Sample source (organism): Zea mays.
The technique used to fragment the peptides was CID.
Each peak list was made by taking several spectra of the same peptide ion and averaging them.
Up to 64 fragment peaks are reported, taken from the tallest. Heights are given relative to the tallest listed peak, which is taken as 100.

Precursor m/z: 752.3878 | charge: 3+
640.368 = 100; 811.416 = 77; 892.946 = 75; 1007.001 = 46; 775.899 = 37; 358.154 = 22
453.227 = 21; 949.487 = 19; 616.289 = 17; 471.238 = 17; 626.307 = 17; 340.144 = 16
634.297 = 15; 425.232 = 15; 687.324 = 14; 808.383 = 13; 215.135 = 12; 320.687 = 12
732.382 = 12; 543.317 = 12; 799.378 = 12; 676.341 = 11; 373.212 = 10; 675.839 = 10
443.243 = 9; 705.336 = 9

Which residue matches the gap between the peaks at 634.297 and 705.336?
The peaks are 71.039 apart, matching alanine (A) with residue mass 71.037.

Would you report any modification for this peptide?
Yes. Present: carbamidomethylation on C11.

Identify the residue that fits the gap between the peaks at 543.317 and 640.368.
Here the gap is 97.051, a match for proline (P) with its residue mass of 97.053.

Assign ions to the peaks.
mz,ion
215.135,a2
320.687,y6²⁺
340.144,b3-H2O
358.154,b3
373.212,y3
443.243,a4
453.227,b4-H2O
471.238,b4
543.317,y5
616.289,b5-H2O
626.307,y11²⁺
634.297,b5
640.368,y6
675.839,y12²⁺
676.341,y12²⁺ iso1
687.324,b6-H2O
705.336,b6
732.382,y13²⁺
775.899,y14²⁺
799.378,b14-H2O²⁺
808.383,b14²⁺
811.416,y15²⁺
892.946,y16²⁺
949.487,y17²⁺
1007.001,y18²⁺

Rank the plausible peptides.
ELDLYASLVHC[+57.0215]SNLPGLPTR
ID confidence: confident

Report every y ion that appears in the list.
y3, y5, y6, y11, y12, y13, y14, y15, y16, y17 and y18.

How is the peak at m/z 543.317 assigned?
The peak at m/z 543.317 comes from y5, that is, the last 5 residues (GLPTR), charge 1+.

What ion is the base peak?
Ion y6 is the peak at m/z 640.368: the last 6 residues (PGLPTR), charge 1+.